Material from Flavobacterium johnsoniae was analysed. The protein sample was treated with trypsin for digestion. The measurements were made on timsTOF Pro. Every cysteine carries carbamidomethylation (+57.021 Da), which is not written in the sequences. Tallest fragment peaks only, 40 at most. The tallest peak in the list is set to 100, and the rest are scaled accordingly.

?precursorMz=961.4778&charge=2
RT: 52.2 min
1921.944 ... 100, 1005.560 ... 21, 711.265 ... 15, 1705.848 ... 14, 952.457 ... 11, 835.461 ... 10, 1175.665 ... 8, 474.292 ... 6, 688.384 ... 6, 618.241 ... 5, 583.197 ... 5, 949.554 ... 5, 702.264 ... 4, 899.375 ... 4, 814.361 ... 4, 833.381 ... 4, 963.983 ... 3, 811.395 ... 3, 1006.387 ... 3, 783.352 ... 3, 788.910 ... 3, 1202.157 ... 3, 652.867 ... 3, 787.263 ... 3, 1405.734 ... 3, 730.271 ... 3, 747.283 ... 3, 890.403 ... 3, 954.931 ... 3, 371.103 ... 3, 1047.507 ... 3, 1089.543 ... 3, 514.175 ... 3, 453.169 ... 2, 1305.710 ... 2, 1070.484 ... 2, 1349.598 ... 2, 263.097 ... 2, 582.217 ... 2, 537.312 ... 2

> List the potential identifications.
1) SEEGNTEGLGIFDVDVLK (0.99)

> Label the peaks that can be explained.
y4 at 474.292, b6 at 618.241, y12^2+ at 652.867, y6 at 688.384, b7 at 747.283, b8-NH3 at 787.263, y15^2+ at 788.910, y7 at 835.461, b9-H2O at 899.375, parent-H2O^2+ at 952.457, y9 at 1005.560, b11-NH3 at 1070.484, y11 at 1175.665, b13 at 1349.598, y13 at 1405.734, y16 at 1705.848, parent at 1921.944

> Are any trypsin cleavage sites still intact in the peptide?
None were missed.

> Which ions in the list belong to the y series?
y4, y6, y7, y9, y11, y12, y13, y15 and y16.

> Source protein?
Imidazole glycerol phosphate synthase subunit HisH (hisH, A5FFX8), residues 87 to 104.

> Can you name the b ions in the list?
b6, b7 and b13.